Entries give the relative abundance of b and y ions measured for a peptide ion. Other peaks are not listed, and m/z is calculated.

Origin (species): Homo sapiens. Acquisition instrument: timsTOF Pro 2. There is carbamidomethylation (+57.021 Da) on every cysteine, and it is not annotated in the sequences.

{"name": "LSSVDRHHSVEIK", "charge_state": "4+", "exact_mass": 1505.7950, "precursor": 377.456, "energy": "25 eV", "mz": [260.197, 356.703, 389.239, 488.308, 503.283, 560.797, 575.340, 610.331, 624.310, 653.847, 795.411], "height": [477, 999, 490, 986, 725, 853, 725, 751, 337, 611, 420], "assignment": ["y2", "y6^2", "y3", "y4", "y8^2", "y9^2", "y5", "y10^2", "b11^2", "y11^2", "b7"]}

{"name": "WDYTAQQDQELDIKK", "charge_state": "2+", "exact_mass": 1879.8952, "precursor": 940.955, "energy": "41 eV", "mz": [503.319, 765.320, 1116.589, 1244.648, 1315.685], "height": [970, 378, 999, 815, 524], "assignment": ["y4", "b6", "y9", "y10", "y11"]}

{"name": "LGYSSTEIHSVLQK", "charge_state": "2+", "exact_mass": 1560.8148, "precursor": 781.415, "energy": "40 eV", "mz": [334.176, 574.356, 711.415, 824.499, 851.415, 988.473, 1054.589, 1141.621, 1287.658], "height": [519, 392, 471, 655, 248, 431, 999, 456, 184], "assignment": ["b3", "y5", "y6", "y7", "b8", "b9", "y9", "y10", "b12"]}

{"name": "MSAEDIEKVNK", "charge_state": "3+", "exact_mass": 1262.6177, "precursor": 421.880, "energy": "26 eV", "mz": [261.156, 360.224, 365.727, 423.240, 487.761, 488.319, 523.280, 534.186, 566.796, 617.362, 730.446, 845.473, 974.515], "height": [504, 334, 681, 597, 707, 279, 999, 245, 716, 292, 423, 245, 343], "assignment": ["y2", "y3", "y6^2", "y7^2", "y8^2", "y4", "y9^2", "b5", "y10^2", "y5", "y6", "y7", "y8"]}

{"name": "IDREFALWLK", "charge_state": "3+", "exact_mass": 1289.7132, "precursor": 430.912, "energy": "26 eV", "mz": [260.197, 446.276, 514.262, 516.269, 531.808, 559.360, 589.322, 630.397, 661.330, 732.367, 777.466, 845.452, 1031.531], "height": [859, 999, 525, 244, 644, 429, 674, 422, 503, 962, 296, 348, 518], "assignment": ["y2", "y3", "b4", "b8^2", "y8^2", "y4", "y9^2", "y5", "b5", "b6", "y6", "b7", "b8"]}

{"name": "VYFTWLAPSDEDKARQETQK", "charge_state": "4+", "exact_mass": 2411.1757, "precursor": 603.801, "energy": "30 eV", "mz": [263.139, 275.171, 410.207, 511.255, 697.334, 717.845, 766.371, 789.421, 801.890, 810.419, 881.456, 951.471, 1001.995], "height": [640, 718, 725, 771, 418, 509, 999, 555, 758, 940, 783, 248, 934], "assignment": ["b2", "y2", "b3", "b4", "b5", "y12^2", "y13^2", "y6", "y14^2", "b6", "b7", "y16^2", "y17^2"]}

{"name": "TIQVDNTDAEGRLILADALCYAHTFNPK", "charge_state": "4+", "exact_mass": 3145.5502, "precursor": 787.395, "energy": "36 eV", "mz": [215.139, 244.166, 343.198, 358.208, 372.195, 407.714, 442.266, 489.246, 505.277, 557.293, 569.261, 606.325, 625.803, 661.322, 707.352, 718.835, 743.383, 754.354, 772.384, 810.896, 814.421, 820.436, 913.468, 977.484, 1030.541, 1085.544, 1130.581, 1137.515, 1188.094, 1238.618, 1250.599, 1295.640, 1353.153, 1436.663, 1507.700], "height": [479, 367, 999, 613, 660, 585, 474, 762, 502, 102, 321, 362, 562, 98, 293, 418, 330, 293, 102, 432, 205, 516, 372, 813, 335, 335, 646, 739, 516, 530, 339, 307, 400, 381, 283], "assignment": ["b2", "y2", "b3", "y3", "y6^2", "y7^2", "b4", "y8^2", "y4", "b5", "y9^2", "y5", "y10^2", "y11^2", "b13^2", "y12^2", "y6", "y13^2", "b7", "y14^2", "y7", "b15^2", "b17^2", "y8", "y18^2", "b20^2", "y20^2", "y9", "y21^2", "y22^2", "y10", "y23^2", "y24^2", "y12", "y13"]}

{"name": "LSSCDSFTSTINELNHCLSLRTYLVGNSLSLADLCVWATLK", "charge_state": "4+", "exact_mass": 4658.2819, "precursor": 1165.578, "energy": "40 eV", "mz": [361.245, 432.282, 563.213, 588.808, 618.361, 645.350, 717.429, 745.408, 845.945, 874.456, 877.460, 990.544, 1105.571, 1112.588, 1176.608, 1289.692, 1376.724, 1407.165, 1456.699, 1642.290], "height": [428, 639, 410, 403, 379, 751, 664, 670, 62, 422, 819, 242, 348, 999, 577, 161, 440, 484, 571, 391], "assignment": ["y3", "y4", "b5", "y10^2", "y5", "y11^2", "y6", "y13^2", "y15^2", "y16^2", "y7", "y8", "y9", "y20^2", "y10", "y11", "y12", "b24^2", "b25^2", "b29^2"]}

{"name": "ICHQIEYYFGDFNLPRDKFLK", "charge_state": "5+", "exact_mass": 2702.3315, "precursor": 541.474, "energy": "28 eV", "mz": [260.197, 391.187, 407.265, 452.274, 472.718, 508.816, 535.360, 539.240, 554.250, 565.838, 639.372, 652.324, 696.885, 725.396, 781.366, 798.930, 880.462, 903.541, 944.429, 1016.625, 1107.493, 1130.668], "height": [243, 248, 310, 419, 657, 391, 490, 211, 648, 562, 729, 266, 400, 999, 423, 405, 459, 400, 500, 162, 194, 248], "assignment": ["y2", "b6^2", "y3", "y7^2", "b7^2", "y8^2", "y4", "b4", "b8^2", "y9^2", "y10^2", "b5", "y11^2", "y12^2", "b6", "y13^2", "y14^2", "y7", "b7", "y8", "b8", "y9"]}